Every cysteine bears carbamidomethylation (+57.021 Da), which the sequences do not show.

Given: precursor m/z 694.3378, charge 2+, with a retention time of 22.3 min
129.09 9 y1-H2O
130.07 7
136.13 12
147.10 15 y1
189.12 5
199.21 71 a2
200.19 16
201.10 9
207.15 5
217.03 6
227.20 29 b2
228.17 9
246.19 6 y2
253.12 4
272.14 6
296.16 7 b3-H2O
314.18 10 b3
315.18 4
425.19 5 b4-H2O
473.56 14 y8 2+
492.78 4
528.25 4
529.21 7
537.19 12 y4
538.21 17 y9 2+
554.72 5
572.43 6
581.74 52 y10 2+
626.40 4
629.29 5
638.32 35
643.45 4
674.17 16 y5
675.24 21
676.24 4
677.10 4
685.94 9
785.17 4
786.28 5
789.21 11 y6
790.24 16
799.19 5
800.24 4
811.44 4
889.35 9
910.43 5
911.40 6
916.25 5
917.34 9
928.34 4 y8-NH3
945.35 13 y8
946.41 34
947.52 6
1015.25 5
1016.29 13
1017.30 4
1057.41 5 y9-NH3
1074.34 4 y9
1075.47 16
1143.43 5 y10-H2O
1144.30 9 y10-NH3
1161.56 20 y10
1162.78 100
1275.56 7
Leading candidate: ILSEGVDHCMVK (prob. 99%)
Calculated mass: 1386.6636 Da | Mass error: -1.8 ppm | Matched intensity: 43% | Bonds covered: 8 of 11 | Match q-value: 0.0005 | Measured neutral mass: 1386.661 Da

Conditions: Organisms in this study: Homo sapiens and Human coronavirus OC43. The sample: strain: HEK293; material: cells. Enzyme: trypsin. How were the spectra acquired? On Orbitrap Fusion Lumos, using HCD. Expect fragment mass errors of up to 0.5 m/z.